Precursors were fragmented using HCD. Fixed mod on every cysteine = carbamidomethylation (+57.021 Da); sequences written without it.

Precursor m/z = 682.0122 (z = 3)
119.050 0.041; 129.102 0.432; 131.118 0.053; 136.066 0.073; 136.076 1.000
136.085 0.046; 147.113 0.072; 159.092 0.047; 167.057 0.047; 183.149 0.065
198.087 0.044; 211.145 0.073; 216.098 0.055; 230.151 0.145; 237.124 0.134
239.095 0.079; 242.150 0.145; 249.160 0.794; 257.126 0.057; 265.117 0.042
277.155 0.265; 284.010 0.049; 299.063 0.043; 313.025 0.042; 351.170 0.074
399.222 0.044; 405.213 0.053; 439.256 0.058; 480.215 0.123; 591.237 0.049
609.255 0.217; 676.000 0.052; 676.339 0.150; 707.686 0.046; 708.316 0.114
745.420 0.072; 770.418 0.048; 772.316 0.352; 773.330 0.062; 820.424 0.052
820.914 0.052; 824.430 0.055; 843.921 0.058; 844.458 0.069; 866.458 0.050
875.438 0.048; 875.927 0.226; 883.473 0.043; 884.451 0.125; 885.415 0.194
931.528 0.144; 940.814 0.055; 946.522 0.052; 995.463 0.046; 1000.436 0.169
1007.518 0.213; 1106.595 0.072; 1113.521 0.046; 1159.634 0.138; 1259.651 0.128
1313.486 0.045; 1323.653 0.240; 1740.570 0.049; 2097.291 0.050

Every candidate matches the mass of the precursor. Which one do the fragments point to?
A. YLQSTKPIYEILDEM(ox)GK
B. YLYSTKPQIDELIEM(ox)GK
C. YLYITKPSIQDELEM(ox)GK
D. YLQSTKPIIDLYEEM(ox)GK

Choose D, YLQSTKPIIDLYEEM(ox)GK. Ion matches (b and y): 11 for A, 5 for B, 5 for C and 15 for D.

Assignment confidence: 0.99
Peak labels: y(1)-H2O = 129.10, Imm-Y = 136.08, y(1) = 147.11, int. PI-CO = 183.15, int. QS-H2O = 198.09, int. PI = 211.15, int. QS = 216.10, int. TK = 230.15, int. LQ = 242.15, a(2) = 249.16, b(2) = 277.16, y(3) = 351.17, b(3) = 405.21, int. PIID = 439.26, y(4) = 480.22, y(5)-H2O = 591.24, y(5) = 609.26, parent-NH3+++ = 676.34, y(6) = 772.32, y(14)++ = 820.42, y(15)-H2O++ = 875.44, y(15)-NH3++ = 875.93, y(15)++ = 884.45, y(7) = 885.42, b(8) = 931.53, y(8) = 1000.44, y(9) = 1113.52, b(10) = 1159.63, y(11)-CH4SO = 1259.65, y(11) = 1323.65